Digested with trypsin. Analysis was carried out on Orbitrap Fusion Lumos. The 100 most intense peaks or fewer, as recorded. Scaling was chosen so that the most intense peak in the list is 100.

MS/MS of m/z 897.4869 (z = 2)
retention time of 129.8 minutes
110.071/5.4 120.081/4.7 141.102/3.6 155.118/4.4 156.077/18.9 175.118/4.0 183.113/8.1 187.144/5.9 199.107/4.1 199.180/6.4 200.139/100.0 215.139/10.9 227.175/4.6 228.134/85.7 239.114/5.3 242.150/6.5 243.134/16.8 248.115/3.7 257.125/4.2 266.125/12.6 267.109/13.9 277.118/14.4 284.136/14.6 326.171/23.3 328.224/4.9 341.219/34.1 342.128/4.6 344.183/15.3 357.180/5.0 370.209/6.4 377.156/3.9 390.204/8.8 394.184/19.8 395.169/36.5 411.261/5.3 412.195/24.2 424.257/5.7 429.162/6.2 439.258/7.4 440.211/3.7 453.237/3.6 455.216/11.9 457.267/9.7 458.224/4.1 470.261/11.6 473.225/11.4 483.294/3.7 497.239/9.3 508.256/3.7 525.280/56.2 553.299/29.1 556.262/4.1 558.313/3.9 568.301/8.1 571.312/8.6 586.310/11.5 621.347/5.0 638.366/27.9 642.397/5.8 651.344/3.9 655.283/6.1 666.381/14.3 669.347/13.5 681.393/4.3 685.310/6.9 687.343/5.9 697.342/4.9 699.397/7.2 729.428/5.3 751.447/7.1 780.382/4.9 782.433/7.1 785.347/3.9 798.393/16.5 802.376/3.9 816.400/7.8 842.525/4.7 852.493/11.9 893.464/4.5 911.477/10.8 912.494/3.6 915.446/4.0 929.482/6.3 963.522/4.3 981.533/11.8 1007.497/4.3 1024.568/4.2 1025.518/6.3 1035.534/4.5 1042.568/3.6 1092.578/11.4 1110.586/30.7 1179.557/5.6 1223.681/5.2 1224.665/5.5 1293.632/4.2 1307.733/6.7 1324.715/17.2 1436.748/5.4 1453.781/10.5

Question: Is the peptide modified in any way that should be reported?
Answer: No.

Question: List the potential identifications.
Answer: NIIETIEETLIIQQH
Conf.: firm

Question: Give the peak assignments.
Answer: y1 at 156.08, y2 at 284.14, y3 at 412.20, y4 at 525.28, y5 at 638.37, y6 at 751.45, y7 at 852.49, y8 at 981.53, y9 at 1110.59, y10 at 1223.68, y11 at 1324.72, y12 at 1453.78, b2 at 228.13, b3 at 341.22, b4 at 470.26, b5 at 571.31, y2-H2O at 266.13, y2-NH3 at 267.11, y3-H2O at 394.18, y3-NH3 at 395.17, y4-NH3 at 508.26, y5-NH3 at 621.35, y8-H2O at 963.52, y9-H2O at 1092.58, y12-NH3 at 1436.75, b4-NH3 at 453.24, b5-H2O at 553.30, b6-H2O at 666.38, b9-H2O at 1025.52, a2 at 200.14, TI-CO internal at 187.14, II-CO internal at 199.18, TI internal at 215.14, II internal at 227.18, IQ internal at 242.15, IE internal at 243.13, QQ internal at 257.13, IET-H2O internal at 326.17, TLI internal at 328.22, IET internal at 344.18, IQQ internal at 370.21, IIET internal at 457.27, ETIE internal at 473.23, IIQQ internal at 483.29, immonium H at 110.07

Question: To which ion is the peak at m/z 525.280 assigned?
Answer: The ion observed at m/z 525.280 is y4. It represents the last 4 residues (IQQH), charge 1+.

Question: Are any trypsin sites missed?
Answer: No site was missed.

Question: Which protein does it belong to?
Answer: TelA-like protein SAV1406 (SAV1406, P60107), residues 331 to 345.